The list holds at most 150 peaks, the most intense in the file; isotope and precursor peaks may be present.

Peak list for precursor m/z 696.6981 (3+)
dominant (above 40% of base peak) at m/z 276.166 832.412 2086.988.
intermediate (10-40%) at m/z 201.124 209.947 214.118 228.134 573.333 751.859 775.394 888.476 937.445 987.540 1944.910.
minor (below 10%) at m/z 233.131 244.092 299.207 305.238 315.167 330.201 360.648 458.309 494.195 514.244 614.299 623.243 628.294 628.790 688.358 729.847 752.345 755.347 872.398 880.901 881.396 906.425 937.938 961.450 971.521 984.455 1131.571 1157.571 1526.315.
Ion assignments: 573.333: y5, 688.358: y6, 775.394: y7, 888.476: y8, 987.540: y9, 201.124: b2, 315.167: b3, 299.207: y3-H2O, 755.347: b7-NH3, 984.455: b9-H2O
Peptide candidates:
1. TVNLNETETVVLSDQQVAK | 90%
Backbone bonds with an ion: 7 of 18
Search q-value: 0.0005
Protein match: Photosystem II extrinsic protein V (psbV, Q55210)
Location: 43-61
Residues the ladder does not order: T1-V2, L4-V10, Q15-K19

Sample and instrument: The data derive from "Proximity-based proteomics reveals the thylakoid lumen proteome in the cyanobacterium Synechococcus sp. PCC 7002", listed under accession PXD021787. Species listed for the study: Synechococcus sp. and Picosynechococcus sp. PCC 7002. Experimental condition: strain: PCC 7002; material: cells; medium: A+ medium, 37 °C, continuous light; treatment: biotin-phenol 2.5 mM 30 min then H2O2 10 mM 1 min (APEX2 labelling); extract: streptavidin enrichment of biotinylated proteins, on-bead trypsin digest. The protease here was trypsin. Analysis was carried out on Q Exactive HF-X. Charge deconvolution was applied to those fragments whose charge was readable.